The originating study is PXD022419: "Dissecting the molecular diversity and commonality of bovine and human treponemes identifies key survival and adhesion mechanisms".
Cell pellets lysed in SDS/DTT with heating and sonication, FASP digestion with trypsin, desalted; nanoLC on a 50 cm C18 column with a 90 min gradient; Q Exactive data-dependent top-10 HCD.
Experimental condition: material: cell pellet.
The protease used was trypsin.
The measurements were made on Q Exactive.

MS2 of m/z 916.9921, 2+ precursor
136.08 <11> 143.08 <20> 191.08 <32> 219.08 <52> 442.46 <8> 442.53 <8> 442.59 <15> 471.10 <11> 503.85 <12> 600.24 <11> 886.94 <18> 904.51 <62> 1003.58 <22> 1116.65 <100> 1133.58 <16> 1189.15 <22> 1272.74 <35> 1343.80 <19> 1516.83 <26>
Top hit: SMVGDAGVLVTEVITVSR
Confidence: 90%
Modifications: none | Chemical formula: C78H137N21O27S | Explained intensity: 67% | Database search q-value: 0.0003 | Protein match: ornithine decarboxylase (HMPREF9195_01030, A0AA87NUY9) | Protein positions: 266-283 | Precursor neutral mass: 1831.970 Da
Annotation: 191.08 a2; 219.08 b2; 600.24 b7-H2O; 904.51 y8; 1003.58 y9; 1116.65 y10; 1272.74 y12; 1343.80 y13